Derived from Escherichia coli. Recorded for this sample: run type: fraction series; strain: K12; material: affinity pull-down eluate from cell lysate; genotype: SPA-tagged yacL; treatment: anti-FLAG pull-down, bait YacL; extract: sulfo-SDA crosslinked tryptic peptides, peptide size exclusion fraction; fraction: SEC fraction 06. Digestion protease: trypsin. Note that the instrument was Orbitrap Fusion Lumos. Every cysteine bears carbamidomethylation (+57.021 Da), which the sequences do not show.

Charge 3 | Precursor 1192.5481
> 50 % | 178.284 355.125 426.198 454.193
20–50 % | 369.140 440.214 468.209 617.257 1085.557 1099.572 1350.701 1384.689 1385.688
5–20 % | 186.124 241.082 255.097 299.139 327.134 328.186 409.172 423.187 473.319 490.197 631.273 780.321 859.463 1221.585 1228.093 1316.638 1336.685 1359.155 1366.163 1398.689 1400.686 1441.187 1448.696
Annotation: y4+ (473.32), y8+ (859.46), y10+ (1085.56), y13+ (1400.69), b2+ (241.08), b3+ (355.13), b4+ (454.19), b5+ (617.26), b6+ (780.32), y13-CH4SO+ (1336.69), a3+ (327.13), a4+ (426.20), internal-YYY (490.20)
Putative peptide: [-17.0265]-QENVYYYITTLNENYHM[+15.9949]PAM[+15.9949]PEGAEEGIRK (strong, 90%)
Modified residues: cyclisation to pyroglutamate on the N-terminus, oxidation on M17 and oxidation on M20
Error: +5.7 ppm
Explained intensity: 48%
Backbone bonds with an ion: 9 of 29
Protein: Pyruvate dehydrogenase E1 component (aceE, P0AFG9)
Species: Escherichia coli
Observed mass: 3574.622 Da
Order not fixed by the main ion series: Q1-E2, Y7-M17, P18-M20, P21-E22, G23-E26, G27-K30